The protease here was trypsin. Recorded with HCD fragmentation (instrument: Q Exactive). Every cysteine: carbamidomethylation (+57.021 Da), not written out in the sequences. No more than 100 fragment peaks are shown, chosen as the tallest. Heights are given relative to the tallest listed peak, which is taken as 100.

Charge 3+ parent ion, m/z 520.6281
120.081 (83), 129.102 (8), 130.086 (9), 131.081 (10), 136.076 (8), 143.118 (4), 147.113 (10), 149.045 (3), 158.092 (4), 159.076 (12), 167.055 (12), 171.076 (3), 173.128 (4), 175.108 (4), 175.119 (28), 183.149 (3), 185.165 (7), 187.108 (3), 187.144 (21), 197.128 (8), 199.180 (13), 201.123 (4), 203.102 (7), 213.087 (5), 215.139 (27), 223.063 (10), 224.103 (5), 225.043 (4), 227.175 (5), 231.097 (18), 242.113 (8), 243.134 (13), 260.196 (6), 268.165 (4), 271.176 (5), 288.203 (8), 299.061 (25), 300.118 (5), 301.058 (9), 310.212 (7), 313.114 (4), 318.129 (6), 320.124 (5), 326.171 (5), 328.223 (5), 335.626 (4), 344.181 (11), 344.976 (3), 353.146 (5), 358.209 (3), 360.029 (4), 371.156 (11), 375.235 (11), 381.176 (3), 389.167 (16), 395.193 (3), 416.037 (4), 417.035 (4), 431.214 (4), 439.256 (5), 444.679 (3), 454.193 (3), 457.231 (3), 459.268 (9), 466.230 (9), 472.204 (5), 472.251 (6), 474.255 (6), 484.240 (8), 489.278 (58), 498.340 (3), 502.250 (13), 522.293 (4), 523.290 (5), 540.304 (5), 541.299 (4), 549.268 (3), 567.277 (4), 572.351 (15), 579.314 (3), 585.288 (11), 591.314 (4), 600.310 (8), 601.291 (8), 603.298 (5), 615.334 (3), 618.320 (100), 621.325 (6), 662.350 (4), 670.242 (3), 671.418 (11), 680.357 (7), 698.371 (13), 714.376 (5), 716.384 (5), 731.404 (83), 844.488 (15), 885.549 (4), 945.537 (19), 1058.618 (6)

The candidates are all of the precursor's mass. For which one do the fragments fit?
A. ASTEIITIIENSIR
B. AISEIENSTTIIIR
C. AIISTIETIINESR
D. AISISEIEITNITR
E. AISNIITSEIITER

Choice A (ASTEIITIIENSIR).

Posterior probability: 99%
What each peak is: y1 175.119 | y2 288.203 | y3 375.235 | y4 489.278 | y5 618.320 | y6 731.404 | y7 844.488 | y8 945.537 | y9 1058.618 | b2 159.076 | b4 389.167 | b5 502.250 | b6 615.334 | b7 716.384 | y1-17 158.092 | y2-17 271.176 | y3-17 358.209 | y4-17 472.251 | y5-18 600.310 | y5-17 601.291 | y6-17 714.376 | b3-18 242.113 | b4-18 371.156 | b5-18 484.240 | b7-18 698.371 | a2 131.081 | a5 474.255 | SI-28 internal 173.128 | IT-28 internal 187.144 | IT-18 internal 197.128 | II-28 internal 199.180 | SI internal 201.123 | TE-28 internal 203.102 | TE-18 internal 213.087 | IT internal 215.139 | II internal 227.175 | TE internal 231.097 | EI internal 243.134 | STE-18 internal 300.118 | IIT-18 internal 310.212 | STE internal 318.129 | TEI-18 internal 326.171 | IIT internal 328.223 | TEI internal 344.181 | STEI internal 431.214